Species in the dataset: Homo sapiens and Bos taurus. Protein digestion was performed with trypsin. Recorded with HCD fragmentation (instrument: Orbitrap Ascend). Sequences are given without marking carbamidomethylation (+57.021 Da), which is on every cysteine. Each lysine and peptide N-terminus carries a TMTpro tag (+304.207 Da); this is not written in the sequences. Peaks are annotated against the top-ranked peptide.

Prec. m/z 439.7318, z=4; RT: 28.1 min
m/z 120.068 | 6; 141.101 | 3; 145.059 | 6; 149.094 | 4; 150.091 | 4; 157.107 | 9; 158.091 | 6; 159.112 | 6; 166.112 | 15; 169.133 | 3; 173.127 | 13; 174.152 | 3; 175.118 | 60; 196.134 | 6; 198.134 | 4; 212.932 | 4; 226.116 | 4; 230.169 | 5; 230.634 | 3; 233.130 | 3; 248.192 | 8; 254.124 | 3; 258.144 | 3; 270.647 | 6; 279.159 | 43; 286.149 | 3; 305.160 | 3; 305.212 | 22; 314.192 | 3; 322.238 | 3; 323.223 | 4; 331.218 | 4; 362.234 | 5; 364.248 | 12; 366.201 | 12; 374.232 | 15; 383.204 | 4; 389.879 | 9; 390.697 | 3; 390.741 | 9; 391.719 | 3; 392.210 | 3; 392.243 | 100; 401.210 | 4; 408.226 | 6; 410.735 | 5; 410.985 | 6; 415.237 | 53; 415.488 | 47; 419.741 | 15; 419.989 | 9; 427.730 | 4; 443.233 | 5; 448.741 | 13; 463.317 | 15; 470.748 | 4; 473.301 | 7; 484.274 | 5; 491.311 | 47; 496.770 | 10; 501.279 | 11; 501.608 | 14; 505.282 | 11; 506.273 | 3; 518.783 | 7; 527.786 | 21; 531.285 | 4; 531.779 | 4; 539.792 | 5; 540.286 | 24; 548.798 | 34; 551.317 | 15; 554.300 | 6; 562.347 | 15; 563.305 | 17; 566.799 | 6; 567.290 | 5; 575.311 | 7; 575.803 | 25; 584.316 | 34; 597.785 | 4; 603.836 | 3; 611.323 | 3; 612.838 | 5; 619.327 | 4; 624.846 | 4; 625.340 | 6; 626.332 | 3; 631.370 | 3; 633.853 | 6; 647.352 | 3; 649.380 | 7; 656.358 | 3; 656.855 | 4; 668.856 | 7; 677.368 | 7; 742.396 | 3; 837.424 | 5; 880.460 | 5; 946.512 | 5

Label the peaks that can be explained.
175.118 [y1] | 331.218 [y2] | 166.112 [y2(2+)] | 230.634 [y3(2+)] | 279.159 [y4(2+)] | 597.785 [y9(2+)] | 392.243 [b1] | 491.311 [b2] | 562.347 [b3] | 649.380 [b4] | 157.107 [y1-H2O] | 158.091 [y1-NH3] | 314.192 [y2-NH3] | 443.233 [y3-NH3] | 540.286 [y4-NH3] | 270.647 [y4-NH3(2+)] | 626.332 [y5-H3PO4] | 391.719 [y6-H3PO4(2+)] | 448.741 [y7-H3PO4(2+)] | 505.282 [y8-H3PO4(2+)] | 548.798 [y9-H3PO4(2+)] | 584.316 [y10-H3PO4(2+)] | 633.853 [y11-H3PO4(2+)] | 473.301 [b2-H2O] | 631.370 [b4-H2O] | 551.317 [b8-H3PO4(2+)] | 364.248 [a1] | 463.317 [a2] | 415.237 [precursor-H3PO4(4+)] | 258.144 [internal VAS] | 286.149 [internal ER] | 305.212 [cleaved tag] | 415.488 [precursor-H3PO4(4+) M+1]

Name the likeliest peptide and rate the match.
SVASLNRS[Phospho]PERR
Match confidence: almost certain

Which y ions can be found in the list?
y1, y2, y3, y4 and y9.